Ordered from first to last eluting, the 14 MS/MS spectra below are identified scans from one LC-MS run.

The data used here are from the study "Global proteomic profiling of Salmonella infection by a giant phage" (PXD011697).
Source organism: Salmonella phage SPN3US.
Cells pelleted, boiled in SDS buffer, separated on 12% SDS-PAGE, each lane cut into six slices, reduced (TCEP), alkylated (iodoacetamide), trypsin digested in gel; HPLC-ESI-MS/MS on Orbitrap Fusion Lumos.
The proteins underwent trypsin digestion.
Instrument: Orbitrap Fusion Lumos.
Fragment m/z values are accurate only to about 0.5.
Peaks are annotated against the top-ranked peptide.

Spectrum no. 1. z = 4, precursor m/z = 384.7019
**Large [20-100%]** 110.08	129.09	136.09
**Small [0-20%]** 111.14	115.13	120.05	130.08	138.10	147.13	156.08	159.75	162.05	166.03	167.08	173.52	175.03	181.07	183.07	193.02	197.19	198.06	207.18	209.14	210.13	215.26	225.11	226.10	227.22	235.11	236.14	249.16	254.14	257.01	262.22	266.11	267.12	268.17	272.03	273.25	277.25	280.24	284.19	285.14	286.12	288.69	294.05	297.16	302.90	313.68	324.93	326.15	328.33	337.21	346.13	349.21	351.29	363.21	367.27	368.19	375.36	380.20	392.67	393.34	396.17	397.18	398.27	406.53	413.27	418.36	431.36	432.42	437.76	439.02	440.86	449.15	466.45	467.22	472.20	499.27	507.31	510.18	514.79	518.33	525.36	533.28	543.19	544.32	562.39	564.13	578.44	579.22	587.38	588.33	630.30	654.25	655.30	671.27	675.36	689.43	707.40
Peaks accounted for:
m/z 147.13: y1 +K
m/z 284.19: y2 +H
m/z 431.36: y3 +F
m/z 707.40: y5 +YL
m/z 437.76: y11(3+)
m/z 226.10: b2 +KP
m/z 363.21: b3 +H
m/z 129.09: y1-H2O
m/z 266.11: y2-H2O
m/z 209.14: b2-NH3
m/z 110.08: imm(H)
m/z 120.05: imm(F)
m/z 136.09: imm(Y)
Peptide matches:
1. KPHAGNSHYLFHK | 0.99
Mass error: -0.5 ppm
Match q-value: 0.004
Organism: Salmonella phage

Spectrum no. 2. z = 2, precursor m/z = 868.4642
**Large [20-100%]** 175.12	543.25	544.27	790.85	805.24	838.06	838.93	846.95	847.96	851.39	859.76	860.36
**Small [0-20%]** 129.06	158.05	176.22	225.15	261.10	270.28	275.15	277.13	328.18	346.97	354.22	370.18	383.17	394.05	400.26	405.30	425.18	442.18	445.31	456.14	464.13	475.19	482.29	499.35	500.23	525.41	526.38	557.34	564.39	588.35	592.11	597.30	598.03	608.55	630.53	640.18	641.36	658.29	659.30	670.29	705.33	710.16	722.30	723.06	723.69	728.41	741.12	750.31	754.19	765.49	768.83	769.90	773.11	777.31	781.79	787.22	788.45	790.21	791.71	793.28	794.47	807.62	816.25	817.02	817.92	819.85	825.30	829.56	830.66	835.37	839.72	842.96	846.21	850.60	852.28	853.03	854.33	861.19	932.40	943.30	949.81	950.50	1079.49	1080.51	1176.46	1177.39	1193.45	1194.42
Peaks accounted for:
m/z 175.12: y1 +R
m/z 442.18: y4 +PAV
m/z 543.25: y5 +T
m/z 658.29: y6 +D
m/z 790.85: y14(2+)
m/z 270.28: b2 +RI
m/z 464.13: b4 +GH
m/z 793.28: b7 +TVE
m/z 1193.45: b10 +RED
m/z 158.05: y1-NH3
m/z 328.18: y3-NH3
m/z 425.18: y4-NH3
m/z 932.40: b8-NH3
m/z 1176.46: b10-NH3
m/z 129.06: a1
m/z 859.76: precursor-H2O(2+)
m/z 860.36: precursor-NH3(2+)
m/z 544.27: y5+i
Peptide matches:
1. RIGHTVEREDTPAVR | 0.99
Mass error: +0.8 ppm
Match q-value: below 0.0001

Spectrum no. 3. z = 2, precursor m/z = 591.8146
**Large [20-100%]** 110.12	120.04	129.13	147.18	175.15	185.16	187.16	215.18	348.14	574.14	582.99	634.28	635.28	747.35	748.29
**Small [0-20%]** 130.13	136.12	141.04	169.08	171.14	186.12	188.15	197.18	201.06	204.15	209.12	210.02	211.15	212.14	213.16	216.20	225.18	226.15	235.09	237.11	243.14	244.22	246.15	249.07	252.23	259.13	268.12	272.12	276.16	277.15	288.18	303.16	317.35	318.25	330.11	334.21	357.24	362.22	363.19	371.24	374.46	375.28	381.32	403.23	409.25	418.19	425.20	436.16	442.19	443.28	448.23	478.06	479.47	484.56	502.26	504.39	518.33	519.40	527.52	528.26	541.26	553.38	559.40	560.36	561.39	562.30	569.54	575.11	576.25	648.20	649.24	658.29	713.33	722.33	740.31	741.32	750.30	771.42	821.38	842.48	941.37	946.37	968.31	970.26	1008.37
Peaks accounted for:
m/z 175.15: y1 +R
m/z 276.16: y2 +T
m/z 363.19: y3 +S
m/z 713.33: y6 +HNV
m/z 941.37: y8 +DL
m/z 357.24: b3 +QLD
m/z 1008.37: b9
m/z 259.13: y2-NH3
m/z 225.18: b2-NH3
m/z 442.19: a4
m/z 582.99: precursor-H2O(2+)
m/z 110.12: imm(H)
Peptide matches:
1. QLDLHNVSTR | 0.98
Mass error: -0.5 ppm
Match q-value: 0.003

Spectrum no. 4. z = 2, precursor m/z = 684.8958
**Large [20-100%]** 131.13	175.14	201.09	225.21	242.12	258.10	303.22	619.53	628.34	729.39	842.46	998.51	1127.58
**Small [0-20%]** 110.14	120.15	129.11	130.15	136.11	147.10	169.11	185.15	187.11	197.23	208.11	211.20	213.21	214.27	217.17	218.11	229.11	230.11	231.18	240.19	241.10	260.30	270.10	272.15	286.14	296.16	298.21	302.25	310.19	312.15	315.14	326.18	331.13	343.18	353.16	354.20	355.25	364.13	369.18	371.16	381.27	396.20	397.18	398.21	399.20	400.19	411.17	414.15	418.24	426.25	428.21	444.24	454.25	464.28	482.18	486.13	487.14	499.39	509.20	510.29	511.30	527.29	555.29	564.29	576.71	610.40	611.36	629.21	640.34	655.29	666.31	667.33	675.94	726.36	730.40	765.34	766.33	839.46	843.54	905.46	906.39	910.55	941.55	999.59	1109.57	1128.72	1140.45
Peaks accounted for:
m/z 175.14: y1 +R
m/z 303.22: y2 +K
m/z 418.24: y3 +D
m/z 628.34: y5 +PI
m/z 729.39: y6 +T
m/z 842.46: y7 +L
m/z 941.55: y8 +V
m/z 998.51: y9 +G
m/z 1127.58: y10 +E
m/z 564.29: y10(2+)
m/z 242.12: b2 +IQ
m/z 371.16: b3 +E
m/z 428.21: b4 +G
m/z 527.29: b5 +V
m/z 640.34: b6 +L
m/z 286.14: y2-NH3
m/z 610.40: y5-H2O
m/z 611.36: y5-NH3
m/z 1109.57: y10-H2O
m/z 619.53: y11-H2O(2+)
m/z 225.21: b2-NH3
m/z 353.16: b3-H2O
m/z 411.17: b4-NH3
m/z 509.20: b5-H2O
m/z 343.18: a3
m/z 675.94: precursor-H2O(2+)
m/z 629.21: y5+i
m/z 730.40: y6+i
m/z 843.54: y7+i
m/z 999.59: y9+i
m/z 1128.72: y10+i
Peptide matches:
1. IQEGVLTPIDKR | 0.99
Mass error: -0.2 ppm
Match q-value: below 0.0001
Organism: Salmonella phage

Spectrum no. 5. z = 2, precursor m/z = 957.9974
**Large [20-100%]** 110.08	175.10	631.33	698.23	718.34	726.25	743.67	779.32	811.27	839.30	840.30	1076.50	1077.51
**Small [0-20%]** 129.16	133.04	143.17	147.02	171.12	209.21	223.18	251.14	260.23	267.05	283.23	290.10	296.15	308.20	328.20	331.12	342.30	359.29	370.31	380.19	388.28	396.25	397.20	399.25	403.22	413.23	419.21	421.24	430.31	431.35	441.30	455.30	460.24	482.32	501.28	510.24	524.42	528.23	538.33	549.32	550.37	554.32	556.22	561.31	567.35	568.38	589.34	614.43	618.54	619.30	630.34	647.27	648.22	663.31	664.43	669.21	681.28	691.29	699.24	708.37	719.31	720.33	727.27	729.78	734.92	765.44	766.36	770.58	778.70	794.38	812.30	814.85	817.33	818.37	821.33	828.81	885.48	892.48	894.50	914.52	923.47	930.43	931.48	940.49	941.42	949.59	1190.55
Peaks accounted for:
m/z 147.02: y1 +K
m/z 260.23: y2 +L
m/z 359.29: y3 +V
m/z 430.31: y4 +A
m/z 567.35: y5 +H
m/z 794.38: y7 +NI
m/z 1076.50: y10 +PGQ
m/z 171.12: b2 +GL
m/z 331.12: b3 +C[Carbamidomethyl]
m/z 460.24: b4 +E
m/z 726.25: b6 +EH
m/z 839.30: b7 +L
m/z 129.16: y1-H2O
m/z 342.30: y3-NH3
m/z 413.23: y4-NH3
m/z 549.32: y5-H2O
m/z 550.37: y5-NH3
m/z 708.37: b6-H2O
m/z 821.33: b7-H2O
m/z 143.17: a2
m/z 698.23: a6
m/z 811.27: a7
m/z 110.08: imm(H)
m/z 727.27: b6+i
Peptide matches:
1. GLC[Carbamidomethyl]EEHLPGQNIHAVLK | 0.99
Mass error: +1.1 ppm
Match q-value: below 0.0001

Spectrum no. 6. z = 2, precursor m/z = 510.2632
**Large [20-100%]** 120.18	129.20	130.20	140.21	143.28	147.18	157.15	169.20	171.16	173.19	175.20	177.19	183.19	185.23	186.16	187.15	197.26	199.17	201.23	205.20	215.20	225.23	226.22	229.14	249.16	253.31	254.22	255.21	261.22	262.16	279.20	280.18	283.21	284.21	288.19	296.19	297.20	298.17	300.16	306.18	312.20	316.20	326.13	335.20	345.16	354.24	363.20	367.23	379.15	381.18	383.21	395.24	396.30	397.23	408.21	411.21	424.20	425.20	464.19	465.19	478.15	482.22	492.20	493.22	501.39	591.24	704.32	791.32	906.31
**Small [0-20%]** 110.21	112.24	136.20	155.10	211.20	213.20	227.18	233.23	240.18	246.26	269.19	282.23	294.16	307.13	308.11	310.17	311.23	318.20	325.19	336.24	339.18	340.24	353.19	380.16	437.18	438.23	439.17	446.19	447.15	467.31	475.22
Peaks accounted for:
m/z 175.20: y1 +R
m/z 363.20: y3 +MG
m/z 478.15: y4 +D
m/z 591.24: y5 +I
m/z 704.32: y6 +L
m/z 791.32: y7 +S
m/z 396.30: y7(2+)
m/z 906.31: y8 +D
m/z 229.14: b2 +LD
m/z 316.20: b3 +S
m/z 157.15: y1-H2O
m/z 345.16: y3-H2O
m/z 211.20: b2-H2O
m/z 298.17: b3-H2O
m/z 201.23: a2
m/z 288.19: a3
m/z 501.39: precursor-H2O(2+)
Peptide matches:
1. LDSLIDMGR | 0.99
Mass error: +0.1 ppm
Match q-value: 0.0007
Organism: Salmonella phage

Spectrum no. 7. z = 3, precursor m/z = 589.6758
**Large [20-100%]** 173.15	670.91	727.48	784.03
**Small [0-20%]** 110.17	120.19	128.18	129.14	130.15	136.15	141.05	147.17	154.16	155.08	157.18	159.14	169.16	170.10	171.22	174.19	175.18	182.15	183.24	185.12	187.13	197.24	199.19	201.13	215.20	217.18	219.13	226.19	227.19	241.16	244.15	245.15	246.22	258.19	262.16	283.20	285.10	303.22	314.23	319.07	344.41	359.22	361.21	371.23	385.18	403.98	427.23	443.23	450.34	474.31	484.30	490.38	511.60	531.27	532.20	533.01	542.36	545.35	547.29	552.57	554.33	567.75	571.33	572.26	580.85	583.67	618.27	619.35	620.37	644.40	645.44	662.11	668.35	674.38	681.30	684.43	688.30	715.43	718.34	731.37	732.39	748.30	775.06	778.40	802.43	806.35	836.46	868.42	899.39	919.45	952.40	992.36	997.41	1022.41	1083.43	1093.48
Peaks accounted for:
m/z 175.18: y1 +R
m/z 361.21: y3 +VS
m/z 474.31: y4 +L
m/z 545.35: y5 +A
m/z 731.37: y7 +GE
m/z 450.34: y9(2+) +PA
m/z 670.91: y13(2+)
m/z 727.48: y14(2+) +I
m/z 784.03: y15(2+) +L
m/z 201.13: b2 +SI
m/z 314.23: b3 +L
m/z 157.18: y1-H2O
m/z 245.15: y2-NH3
m/z 775.06: y15-H2O(2+)
m/z 173.15: a2
m/z 732.39: y7+i
Peptide matches:
1. SILITRPSPAGEALVSR | 0.99
Mass error: +0.3 ppm
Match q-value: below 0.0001

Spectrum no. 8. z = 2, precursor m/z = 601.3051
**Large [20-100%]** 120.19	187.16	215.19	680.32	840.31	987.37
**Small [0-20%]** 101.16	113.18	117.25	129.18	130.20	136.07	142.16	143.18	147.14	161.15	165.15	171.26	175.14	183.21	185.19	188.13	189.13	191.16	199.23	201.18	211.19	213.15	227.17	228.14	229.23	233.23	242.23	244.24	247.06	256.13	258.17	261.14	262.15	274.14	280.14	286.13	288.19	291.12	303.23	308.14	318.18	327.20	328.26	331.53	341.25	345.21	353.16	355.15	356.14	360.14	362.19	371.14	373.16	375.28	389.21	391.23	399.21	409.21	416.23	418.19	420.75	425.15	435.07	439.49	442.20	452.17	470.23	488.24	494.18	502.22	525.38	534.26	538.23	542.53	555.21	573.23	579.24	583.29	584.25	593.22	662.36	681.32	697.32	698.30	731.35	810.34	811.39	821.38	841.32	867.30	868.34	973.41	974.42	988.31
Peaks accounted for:
m/z 175.14: y1 +R
m/z 303.23: y2 +Q
m/z 416.23: y3 +L
m/z 579.24: y4 +Y
m/z 680.32: y5 +T
m/z 840.31: y6 +C[Carbamidomethyl]
m/z 987.37: y7 +F
m/z 215.19: b2 +TI
m/z 362.19: b3 +F
m/z 286.13: y2-NH3
m/z 399.21: y3-NH3
m/z 662.36: y5-H2O
m/z 187.16: a2
m/z 120.19: imm(F)
m/z 136.07: imm(Y)
m/z 681.32: y5+i
m/z 841.32: y6+i
m/z 988.31: y7+i
Peptide matches:
1. TIFC[Carbamidomethyl]TYLQR | 0.99
Mass error: -0.4 ppm
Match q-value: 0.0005

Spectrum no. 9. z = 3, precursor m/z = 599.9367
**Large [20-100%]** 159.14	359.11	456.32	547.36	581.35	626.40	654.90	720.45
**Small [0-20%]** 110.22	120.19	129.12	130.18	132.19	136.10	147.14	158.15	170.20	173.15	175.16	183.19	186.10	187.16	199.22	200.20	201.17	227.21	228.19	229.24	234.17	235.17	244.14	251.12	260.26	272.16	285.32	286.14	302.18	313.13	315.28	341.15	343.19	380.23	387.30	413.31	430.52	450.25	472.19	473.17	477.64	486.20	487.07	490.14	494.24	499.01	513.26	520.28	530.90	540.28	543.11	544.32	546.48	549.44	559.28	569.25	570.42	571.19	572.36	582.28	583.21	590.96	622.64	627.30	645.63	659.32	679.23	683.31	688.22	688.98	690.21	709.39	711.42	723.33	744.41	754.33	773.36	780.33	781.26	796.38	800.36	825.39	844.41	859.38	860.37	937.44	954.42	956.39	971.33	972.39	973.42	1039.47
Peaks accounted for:
m/z 147.14: y1 +K
m/z 260.26: y2 +L
m/z 494.24: y4 +SM[Oxidation]
m/z 723.33: y6 +TQ
m/z 860.37: y7 +H
m/z 530.90: y9(2+) +AE
m/z 581.35: y10(2+) +T
m/z 654.90: y11(2+) +F
m/z 720.45: y12(2+) +M
m/z 173.15: b2 +DG
m/z 359.11: b3 +W
m/z 490.14: b4 +M
m/z 129.12: y1-H2O
m/z 341.15: b3-H2O
m/z 472.19: b4-H2O
m/z 110.22: imm(H)
m/z 120.19: imm(F)
m/z 159.14: imm(W)
Peptide matches:
1. DGWMFTAEHTQSM[Oxidation]LK | 0.99
Mass error: +1.2 ppm
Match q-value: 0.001

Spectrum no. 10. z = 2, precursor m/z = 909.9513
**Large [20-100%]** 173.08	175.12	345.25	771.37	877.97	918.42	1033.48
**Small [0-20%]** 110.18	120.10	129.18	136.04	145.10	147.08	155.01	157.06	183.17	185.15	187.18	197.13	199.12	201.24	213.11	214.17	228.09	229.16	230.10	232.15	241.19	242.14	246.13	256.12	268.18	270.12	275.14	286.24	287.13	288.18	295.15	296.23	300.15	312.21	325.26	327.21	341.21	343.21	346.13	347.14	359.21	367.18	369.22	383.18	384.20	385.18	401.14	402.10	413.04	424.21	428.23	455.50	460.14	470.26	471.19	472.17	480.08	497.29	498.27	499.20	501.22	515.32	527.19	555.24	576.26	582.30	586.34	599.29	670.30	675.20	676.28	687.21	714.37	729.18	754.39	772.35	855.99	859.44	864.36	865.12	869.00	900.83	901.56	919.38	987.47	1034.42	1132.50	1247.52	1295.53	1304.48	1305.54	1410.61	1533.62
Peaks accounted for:
m/z 175.12: y1 +R
m/z 246.13: y2 +A
m/z 359.21: y3 +I
m/z 586.34: y5 +NL
m/z 714.37: y6 +Q
m/z 771.37: y7 +G
m/z 918.42: y8 +F
m/z 460.14: y8(2+)
m/z 1033.48: y9 +D
m/z 1132.50: y10 +V
m/z 1247.52: y11 +D
m/z 1533.62: y14 +DNG
m/z 173.08: b2 +TA
m/z 286.24: b3 +L
m/z 401.14: b4 +D
m/z 515.32: b5 +N
m/z 687.21: b7 +GD
m/z 157.06: y1-H2O
m/z 228.09: y2-H2O
m/z 229.16: y2-NH3
m/z 341.21: y3-H2O
m/z 754.39: y7-NH3
m/z 155.01: b2-H2O
m/z 268.18: b3-H2O
m/z 383.18: b4-H2O
m/z 497.29: b5-H2O
m/z 498.27: b5-NH3
m/z 555.24: b6-NH3
m/z 670.30: b7-NH3
m/z 145.10: a2
m/z 120.10: imm(F)
m/z 499.20: b5-NH3+i
m/z 772.35: y7+i
m/z 919.38: y8+i
m/z 1034.42: y9+i
Peptide matches:
1. TALDNGDVDFGQNLIAR | 0.99
Mass error: -1.5 ppm
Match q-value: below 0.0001

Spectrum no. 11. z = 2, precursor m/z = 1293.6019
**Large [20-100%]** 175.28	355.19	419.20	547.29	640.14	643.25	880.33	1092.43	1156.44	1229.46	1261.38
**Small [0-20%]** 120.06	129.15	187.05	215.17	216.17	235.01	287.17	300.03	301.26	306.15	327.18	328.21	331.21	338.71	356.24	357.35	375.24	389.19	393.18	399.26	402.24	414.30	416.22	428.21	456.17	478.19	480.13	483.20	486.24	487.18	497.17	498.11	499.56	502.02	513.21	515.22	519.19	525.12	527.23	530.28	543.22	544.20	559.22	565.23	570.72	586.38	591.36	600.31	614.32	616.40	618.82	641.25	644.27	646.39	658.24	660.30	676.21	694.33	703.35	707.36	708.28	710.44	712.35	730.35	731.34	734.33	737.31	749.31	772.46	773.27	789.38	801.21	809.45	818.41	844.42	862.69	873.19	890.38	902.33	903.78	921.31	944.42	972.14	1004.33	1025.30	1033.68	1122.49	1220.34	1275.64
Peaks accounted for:
m/z 419.20: y3 +PM[Oxidation]R
m/z 547.29: y4 +Q
m/z 710.44: y5 +Y
m/z 944.42: y7 +AY
m/z 1156.44: y9 +PD
m/z 890.38: y14(2+)
m/z 215.17: b2 +TL
m/z 694.33: b7
m/z 921.31: b9 +IN
m/z 530.28: y4-NH3
m/z 355.19: b4-H2O
m/z 676.21: b7-H2O
m/z 789.38: b8-H2O
m/z 120.06: imm(F)
Peptide matches:
1. TLTGM[Oxidation]SSINFSFKPDAYYQPM[Oxidation]R | 0.99
Mass error: -1.5 ppm
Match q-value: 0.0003
Organism: Salmonella phage

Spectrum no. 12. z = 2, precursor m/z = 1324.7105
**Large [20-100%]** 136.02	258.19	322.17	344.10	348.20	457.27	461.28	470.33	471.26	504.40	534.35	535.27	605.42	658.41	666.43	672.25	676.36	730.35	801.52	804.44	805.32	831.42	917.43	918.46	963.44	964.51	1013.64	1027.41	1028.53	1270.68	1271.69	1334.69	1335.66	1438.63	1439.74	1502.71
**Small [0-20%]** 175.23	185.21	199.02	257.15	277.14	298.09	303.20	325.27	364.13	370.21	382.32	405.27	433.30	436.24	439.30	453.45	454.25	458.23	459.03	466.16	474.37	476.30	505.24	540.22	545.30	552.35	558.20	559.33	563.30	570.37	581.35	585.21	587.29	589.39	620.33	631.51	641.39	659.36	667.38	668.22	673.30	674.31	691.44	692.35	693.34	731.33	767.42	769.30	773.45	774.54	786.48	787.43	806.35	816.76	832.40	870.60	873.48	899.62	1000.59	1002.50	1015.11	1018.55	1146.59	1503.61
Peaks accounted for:
m/z 175.23: y1 +R
m/z 322.17: y2 +M[Oxidation]
m/z 534.35: y4 +PD
m/z 730.35: y6 +PV
m/z 831.42: y7 +T
m/z 1027.41: y9 +PV
m/z 1334.69: y12 +PPL
m/z 1502.71: y14 +PA
m/z 185.21: b2 +LA
m/z 348.20: b3 +Y
m/z 461.28: b4 +L
m/z 676.36: b6 +SQ
m/z 804.44: b7 +Q
m/z 917.43: b8 +L
m/z 1018.55: b9 +T
m/z 1146.59: b10 +Q
m/z 658.41: b6-H2O
m/z 786.48: b7-H2O
m/z 1000.59: b9-H2O
m/z 433.30: a4
m/z 136.02: imm(Y)
m/z 535.27: y4+i
m/z 731.33: y6+i
m/z 805.32: b7+i
m/z 832.40: y7+i
m/z 1028.53: y9+i
m/z 1503.61: y14+i
Peptide matches:
1. LAYLSQQLTQPAPPLPVTPVPDM[Oxidation]R | 0.99
Mass error: +0.8 ppm
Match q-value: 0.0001

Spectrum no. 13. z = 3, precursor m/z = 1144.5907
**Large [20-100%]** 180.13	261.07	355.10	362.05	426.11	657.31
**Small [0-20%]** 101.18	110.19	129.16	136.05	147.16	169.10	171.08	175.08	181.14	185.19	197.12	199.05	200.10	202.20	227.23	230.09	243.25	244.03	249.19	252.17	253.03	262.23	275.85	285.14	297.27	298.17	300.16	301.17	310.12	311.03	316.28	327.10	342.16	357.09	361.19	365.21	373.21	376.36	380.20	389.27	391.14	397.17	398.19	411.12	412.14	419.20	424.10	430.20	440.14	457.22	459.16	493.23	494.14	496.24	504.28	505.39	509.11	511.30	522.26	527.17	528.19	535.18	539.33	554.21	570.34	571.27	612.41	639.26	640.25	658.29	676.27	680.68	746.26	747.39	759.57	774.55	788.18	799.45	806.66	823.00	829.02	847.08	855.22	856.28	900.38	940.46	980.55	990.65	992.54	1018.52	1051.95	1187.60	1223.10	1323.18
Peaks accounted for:
m/z 147.16: y1 +K
m/z 361.19: y3 +TL
m/z 657.31: y6 +PAQ
m/z 1187.60: y11
m/z 1223.10: y23(2+)
m/z 1323.18: y25(2+) +LS
m/z 261.07: b2 +IM[Oxidation]
m/z 362.05: b3 +T
m/z 459.16: b4 +P
m/z 900.38: b8
m/z 639.26: y6-H2O
m/z 940.46: y9-H2O
m/z 136.05: imm(Y)
m/z 658.29: y6+i
Peptide matches:
1. IM[Oxidation]TPEQALSAGVDYMVIGRPVTQSVDPAQTLK | 0.90
Mass error: +0.8 ppm
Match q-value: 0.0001

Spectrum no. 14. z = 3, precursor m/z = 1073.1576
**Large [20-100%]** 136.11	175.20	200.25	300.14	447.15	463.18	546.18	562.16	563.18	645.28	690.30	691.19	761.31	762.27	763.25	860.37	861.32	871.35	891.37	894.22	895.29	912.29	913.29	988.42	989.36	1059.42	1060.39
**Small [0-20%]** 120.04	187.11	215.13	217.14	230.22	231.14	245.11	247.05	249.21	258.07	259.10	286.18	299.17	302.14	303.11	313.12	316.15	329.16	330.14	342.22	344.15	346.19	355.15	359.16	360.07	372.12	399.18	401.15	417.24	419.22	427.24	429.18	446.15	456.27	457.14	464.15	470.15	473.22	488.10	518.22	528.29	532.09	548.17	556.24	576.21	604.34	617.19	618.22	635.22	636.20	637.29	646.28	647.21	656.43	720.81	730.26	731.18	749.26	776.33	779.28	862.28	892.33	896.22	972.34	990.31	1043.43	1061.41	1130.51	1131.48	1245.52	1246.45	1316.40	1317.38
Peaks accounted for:
m/z 175.20: y1 +R
m/z 303.11: y2 +Q
m/z 463.18: y3 +C[Carbamidomethyl]
m/z 562.16: y4 +V
m/z 690.30: y5 +Q
m/z 761.31: y6 +A
m/z 860.37: y7 +V
m/z 988.42: y8 +Q
m/z 1059.42: y9 +A
m/z 1130.51: y10 +A
m/z 1245.52: y11 +D
m/z 635.22: b5
m/z 749.26: b6 +N
m/z 912.29: b7 +Y
m/z 446.15: y3-NH3
m/z 488.10: b4-H2O
m/z 617.19: b5-H2O
m/z 895.29: b7-NH3
m/z 120.04: imm(F)
m/z 136.11: imm(Y)
m/z 464.15: y3+i
m/z 691.19: y5+i
m/z 762.27: y6+i
m/z 861.32: y7+i
m/z 896.22: b7-NH3+i
m/z 989.36: y8+i
m/z 1060.39: y9+i
Peptide matches:
1. EFTQENYPFATEVMDVADAAQVAQVC[Carbamidomethyl]QR | 0.99
Mass error: +0.5 ppm
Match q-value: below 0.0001